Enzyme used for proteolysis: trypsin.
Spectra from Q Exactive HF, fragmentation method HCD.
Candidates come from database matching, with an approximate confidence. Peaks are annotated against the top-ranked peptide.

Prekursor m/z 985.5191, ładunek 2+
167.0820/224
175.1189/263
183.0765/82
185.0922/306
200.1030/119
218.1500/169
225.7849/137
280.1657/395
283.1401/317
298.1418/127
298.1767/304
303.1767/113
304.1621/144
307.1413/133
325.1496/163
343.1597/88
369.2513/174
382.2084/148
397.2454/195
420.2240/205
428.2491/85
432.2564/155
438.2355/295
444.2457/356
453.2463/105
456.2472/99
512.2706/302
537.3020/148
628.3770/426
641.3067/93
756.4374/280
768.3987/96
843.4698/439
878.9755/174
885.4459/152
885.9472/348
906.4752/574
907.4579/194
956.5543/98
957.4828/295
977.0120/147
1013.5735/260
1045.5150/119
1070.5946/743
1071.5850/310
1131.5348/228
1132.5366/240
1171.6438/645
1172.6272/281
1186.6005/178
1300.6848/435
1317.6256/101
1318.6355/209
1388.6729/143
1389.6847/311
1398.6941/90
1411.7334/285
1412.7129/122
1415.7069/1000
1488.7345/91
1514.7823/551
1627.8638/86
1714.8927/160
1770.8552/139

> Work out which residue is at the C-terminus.
Residue: arginine (R).

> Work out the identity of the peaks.
175.1189 y1, 304.1621 y2, 432.2564 y3, 628.3770 y5, 756.4374 y7, 843.4698 y8, 956.5543 y9, 1013.5735 y10, 1070.5946 y11, 1171.6438 y12, 1300.6848 y13, 1415.7069 y14, 1514.7823 y15, 1627.8638 y16, 1714.8927 y17, 906.4752 y18^2, 343.1597 b4, 456.2472 b5, 1398.6941 y14-NH3, 325.1496 b4-H2O, 438.2355 b5-H2O, 537.3020 b6-H2O, 428.2491 a5, 167.0820 internal PS-H2O, 185.0922 internal PS, 280.1657 internal PSL-H2O, 298.1767 internal PSL, 397.2454 internal PSLV, 512.2706 internal PSLVD

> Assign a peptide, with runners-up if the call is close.
SAPSLVDETGGLSGAPVKER
How sure: 0.99

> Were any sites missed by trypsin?
Cleavage was missed after K18, for a total of 1.

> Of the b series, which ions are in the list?
b4 and b5.